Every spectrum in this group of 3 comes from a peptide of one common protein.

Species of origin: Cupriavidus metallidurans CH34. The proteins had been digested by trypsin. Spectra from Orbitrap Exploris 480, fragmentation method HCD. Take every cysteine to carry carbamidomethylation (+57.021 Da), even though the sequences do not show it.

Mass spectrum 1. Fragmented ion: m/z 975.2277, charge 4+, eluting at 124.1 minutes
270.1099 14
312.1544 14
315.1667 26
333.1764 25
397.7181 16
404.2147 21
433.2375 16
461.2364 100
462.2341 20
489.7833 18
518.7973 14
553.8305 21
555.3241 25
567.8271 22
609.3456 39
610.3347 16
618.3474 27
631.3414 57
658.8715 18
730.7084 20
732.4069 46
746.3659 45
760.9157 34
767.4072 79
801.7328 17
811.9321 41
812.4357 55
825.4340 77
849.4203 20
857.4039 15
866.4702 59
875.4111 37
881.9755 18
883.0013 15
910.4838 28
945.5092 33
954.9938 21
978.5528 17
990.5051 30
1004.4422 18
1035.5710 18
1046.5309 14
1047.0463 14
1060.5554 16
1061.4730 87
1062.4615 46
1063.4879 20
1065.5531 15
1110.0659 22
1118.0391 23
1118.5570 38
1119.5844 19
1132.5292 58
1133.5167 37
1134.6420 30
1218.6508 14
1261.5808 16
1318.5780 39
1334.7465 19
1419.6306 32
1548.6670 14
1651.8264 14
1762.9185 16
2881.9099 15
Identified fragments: y3 +EGK 333.1764, y4 +A 404.2147, y5 +G 461.2364, y7 +GI 631.3414, y8 +D 746.3659, y9 +E 875.4111, y10 +E 1004.4422, y11 +G 1061.4730, y12 +A 1132.5292, y14 +GE 1318.5780, y15 +T 1419.6306, y16 +E 1548.6670, b7^2 397.7181, b8^2 +A 433.2375, b9 +L 978.5528, b9^2 489.7833, b10 +G 1035.5710, b11 +V 1134.6420, b11^2 567.8271, b12^2 +T 618.3474, b13 +V 1334.7465, b14^2 +E 732.4069, b15^2 +G 760.9157, b16^2 +E 825.4340, b17 +L 1762.9185, b17^2 881.9755, b18^2 +G 910.4838, b19^2 +C 990.5051, b20^2 +L 1047.0463, y3-H2O 315.1667, y9-H2O 857.4039, b12-NH3 1218.6508, b12-H2O^2 609.3456, b13-H2O^2 658.8715, b22-H2O^2 1110.0659
Shortlist:
* KVVQMAHALGVTVEGELGCLGSLETGEAGEEDGIGAEGK - firm

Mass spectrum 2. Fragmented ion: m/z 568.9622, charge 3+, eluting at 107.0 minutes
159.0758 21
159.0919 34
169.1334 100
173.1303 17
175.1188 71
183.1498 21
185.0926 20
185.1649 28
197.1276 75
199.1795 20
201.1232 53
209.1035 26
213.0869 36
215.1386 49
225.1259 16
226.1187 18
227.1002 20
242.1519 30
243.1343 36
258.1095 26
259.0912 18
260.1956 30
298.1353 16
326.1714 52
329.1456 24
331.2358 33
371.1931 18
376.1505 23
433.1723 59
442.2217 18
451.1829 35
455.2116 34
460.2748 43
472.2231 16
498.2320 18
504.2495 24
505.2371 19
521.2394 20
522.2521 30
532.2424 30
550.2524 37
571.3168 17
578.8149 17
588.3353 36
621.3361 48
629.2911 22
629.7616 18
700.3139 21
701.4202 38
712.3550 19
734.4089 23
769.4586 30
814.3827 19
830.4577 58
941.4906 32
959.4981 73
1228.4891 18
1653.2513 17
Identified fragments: y2 +IK 260.1956, y3 +A 331.2358, y4 +E 460.2748, y5 +Q 588.3353, y6 +I 701.4202, y7 +E 830.4577, y8 +E 959.4981, b4 451.1829, b5 +V 550.2524, y5-NH3 571.3168, y8-H2O 941.4906, b2-H2O 213.0869, b3-H2O 376.1505, b4-H2O 433.1723, b5-H2O 532.2424, b6-H2O 629.2911, a5 522.2521, internal-PVE 326.1714, internal-QEA 329.1456, internal-EIQ 371.1931, internal-PVEE 455.2116
Shortlist:
* ETYGVPVEEIQEAIK - firm

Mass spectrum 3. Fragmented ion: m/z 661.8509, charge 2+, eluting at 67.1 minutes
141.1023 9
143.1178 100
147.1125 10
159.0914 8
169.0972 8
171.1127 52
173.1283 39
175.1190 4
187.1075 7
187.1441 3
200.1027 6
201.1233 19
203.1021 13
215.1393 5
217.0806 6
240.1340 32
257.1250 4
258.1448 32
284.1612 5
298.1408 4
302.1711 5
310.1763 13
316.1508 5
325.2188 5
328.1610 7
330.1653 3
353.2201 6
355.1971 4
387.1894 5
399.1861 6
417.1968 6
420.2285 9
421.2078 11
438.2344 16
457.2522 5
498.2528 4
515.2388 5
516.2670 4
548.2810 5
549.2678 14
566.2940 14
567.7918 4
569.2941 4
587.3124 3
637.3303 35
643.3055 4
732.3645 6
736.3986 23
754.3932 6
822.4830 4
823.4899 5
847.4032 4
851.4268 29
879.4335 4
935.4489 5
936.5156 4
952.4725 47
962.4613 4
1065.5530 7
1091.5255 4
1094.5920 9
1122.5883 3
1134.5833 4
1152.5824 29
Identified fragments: y1 +K 147.1125, y2 +Y 310.1763, y3 +Q 438.2344, y4 +Q 566.2940, y5 +A 637.3303, y6 +V 736.3986, y7 +D 851.4268, y8 +T 952.4725, y9 +L 1065.5530, y10 +S 1152.5824, b2 +AV 171.1127, b3 +S 258.1448, y3-NH3 421.2078, y4-H2O 548.2810, y4-NH3 549.2678, y8-NH3 935.4489, y10-H2O 1134.5833, y10-H2O^2 567.7918, b3-H2O 240.1340, b4-H2O 353.2201, b6-H2O 569.2941, a2 143.1178, internal-VS-H2O 169.0972, internal-SL-CO 173.1283, internal-VS 187.1075, internal-LT-CO 187.1441, internal-AQ 200.1027, internal-SL 201.1233, internal-LT 215.1393, internal-TD 217.0806, internal-QQ 257.1250, internal-SLT-H2O 284.1612, internal-TDV-H2O 298.1408, internal-SLT 302.1711, internal-TDV 316.1508, internal-AQQ 328.1610, internal-LTD 330.1653, internal-TDVA 387.1894, internal-SLTD 417.1968
Shortlist:
* AVSLTDVAQQYK - firm

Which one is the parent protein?
Fructose-1,6-bisphosphate aldolase (cbbA3, Q1LR37).

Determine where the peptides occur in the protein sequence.
KVVQMAHALGVTVEGELGCLGSLETGEAGEEDGIGAEGK (127-165), ETYGVPVEEIQEAIK (254-268), AVSLTDVAQQYK (334-345).

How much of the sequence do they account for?
66/354 residues (19%).